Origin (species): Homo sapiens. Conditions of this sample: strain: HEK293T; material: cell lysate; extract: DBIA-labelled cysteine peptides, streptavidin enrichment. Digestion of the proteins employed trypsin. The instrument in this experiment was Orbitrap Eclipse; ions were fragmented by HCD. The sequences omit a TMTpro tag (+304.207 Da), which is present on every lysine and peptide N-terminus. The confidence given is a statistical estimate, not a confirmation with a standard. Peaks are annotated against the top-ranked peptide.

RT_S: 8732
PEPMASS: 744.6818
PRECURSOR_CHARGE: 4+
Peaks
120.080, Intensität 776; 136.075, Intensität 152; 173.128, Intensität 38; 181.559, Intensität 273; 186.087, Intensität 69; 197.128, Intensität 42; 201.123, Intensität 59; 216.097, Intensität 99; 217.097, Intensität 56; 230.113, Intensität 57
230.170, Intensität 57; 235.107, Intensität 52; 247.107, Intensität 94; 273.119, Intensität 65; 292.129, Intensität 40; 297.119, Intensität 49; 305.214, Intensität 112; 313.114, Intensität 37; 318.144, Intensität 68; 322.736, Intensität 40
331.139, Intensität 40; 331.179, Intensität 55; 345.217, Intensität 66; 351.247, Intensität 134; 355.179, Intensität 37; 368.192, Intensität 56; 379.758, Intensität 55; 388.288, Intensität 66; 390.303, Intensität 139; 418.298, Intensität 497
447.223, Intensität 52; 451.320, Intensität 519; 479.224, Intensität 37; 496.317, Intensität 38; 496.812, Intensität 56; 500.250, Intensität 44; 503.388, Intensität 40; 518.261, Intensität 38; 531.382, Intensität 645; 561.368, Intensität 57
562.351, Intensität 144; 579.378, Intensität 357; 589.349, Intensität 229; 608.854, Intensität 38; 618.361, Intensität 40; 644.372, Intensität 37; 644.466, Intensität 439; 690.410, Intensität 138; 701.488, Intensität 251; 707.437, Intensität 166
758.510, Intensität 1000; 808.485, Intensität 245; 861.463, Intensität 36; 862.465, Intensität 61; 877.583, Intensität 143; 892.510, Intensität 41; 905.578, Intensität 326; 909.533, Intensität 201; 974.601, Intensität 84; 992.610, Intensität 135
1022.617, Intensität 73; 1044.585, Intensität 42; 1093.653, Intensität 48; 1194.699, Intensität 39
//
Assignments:
120.080	immonium F
136.075	immonium Y
173.128	LS-CO internal
186.087	QG internal
201.123	LS internal
216.097	SQ internal
217.097	FS-H2O internal
230.113	TQ internal
235.107	FS internal
273.119	SQG internal
292.129	GFS internal
305.214	cleaved tag
390.303	a(1)
418.298	b(1)
451.320	y(1)
503.388	a(2)
531.382	b(2)
561.368	y(2)-H2O
562.351	y(2)-NH3
579.378	y(2)
644.466	b(3)
690.410	y(3)-NH3
701.488	b(4)
707.437	y(3)
758.510	b(5)
808.485	y(4)
877.583	a(6)
892.510	y(5)-NH3
905.578	b(6)
909.533	y(5)
974.601	b(7)-H2O
992.610	b(7)
1022.617	y(6)
1093.653	y(7)
1194.699	y(8)
Assignment: IILGGFSQGGALSLYTALTTQQK
Estimated confidence: confident
Chemical formula: C123[13C]14H225N29[15N]4O39 | Calculated monoisotopic mass: 2974.6989 Da | Bond coverage: 15 of 22 | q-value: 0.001 | From protein: Acyl-protein thioesterase 1 (LYPLA1, O75608) | Observed mass: 2974.698 Da | Order not shown by the fragments: Q8-Y15